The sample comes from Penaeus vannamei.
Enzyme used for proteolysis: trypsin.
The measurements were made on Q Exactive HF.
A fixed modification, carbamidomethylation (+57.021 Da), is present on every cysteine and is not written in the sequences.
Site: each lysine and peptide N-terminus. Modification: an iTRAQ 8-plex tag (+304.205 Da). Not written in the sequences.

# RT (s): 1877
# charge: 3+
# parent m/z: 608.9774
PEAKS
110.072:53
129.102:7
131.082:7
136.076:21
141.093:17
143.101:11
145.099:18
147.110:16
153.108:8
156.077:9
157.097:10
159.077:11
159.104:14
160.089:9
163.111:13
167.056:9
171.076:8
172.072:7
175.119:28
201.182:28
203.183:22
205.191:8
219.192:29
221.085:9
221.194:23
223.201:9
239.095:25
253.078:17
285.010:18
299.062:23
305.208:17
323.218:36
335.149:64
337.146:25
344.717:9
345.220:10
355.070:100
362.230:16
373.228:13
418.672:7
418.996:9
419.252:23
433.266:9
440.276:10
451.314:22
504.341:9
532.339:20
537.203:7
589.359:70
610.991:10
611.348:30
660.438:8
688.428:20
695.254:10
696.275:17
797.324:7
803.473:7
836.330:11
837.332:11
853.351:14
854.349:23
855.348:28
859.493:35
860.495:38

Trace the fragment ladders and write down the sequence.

Precursor m/z 608.9774 at 3+ works out to 1823.910 Da neutral mass.

y ions in order from the C-terminus, measured from water plus a proton (19.018):
y1 175.119: +156.101 = R
y2 335.149: +160.030 = C(+57.02)
y4 537.203: +202.054 = a gap, perhaps D + S
y(n) 853.351: +316.148 = a gap, perhaps C(+57.02) + R
From the final y ion to the whole peptide (MH+): 971.57 = residues not identified by this step

b ions in order from the N-terminus, measured from a proton (1.007):
b1 362.230: +361.223 = G with the terminal +304.21
b2 419.252: +57.022 = G
b3 532.339: +113.087 = L/I
b4 589.359: +57.020 = G
b5 688.428: +99.069 = V
b(n) 859.493: +171.065 = a gap, perhaps G + N

From b 859.493, y 853.351 and the neutral mass: 113.08 = L/I

The steps fix GGLGV<171.065>L<316.148><202.054>CR, where a mass stands for residues that they leave open. Leu and Ile weigh the same, so both are written L.

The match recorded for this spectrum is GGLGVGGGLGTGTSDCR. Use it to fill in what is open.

171.065: GGG, 171.064 by calculation
316.148: GTGT, 316.138 by calculation
202.054: SD, 202.059 by calculation
Total: 1823.910 Da calculated, 1823.910 Da from the precursor.

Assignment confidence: firm
Assigned peaks: 172.072 is internal GGG, 175.119 is y1+, 335.149 is y2+, 362.230 is b1+, 419.252 is b2+, 504.341 is a3+, 532.339 is b3+, 537.203 is y4+, 589.359 is b4+, 660.438 is a5+, 688.428 is b5+, 836.330 is y8-NH3+, 837.332 is y8-NH3+ isotope, 853.351 is y8+, 859.493 is b8+, 860.495 is b8+ isotope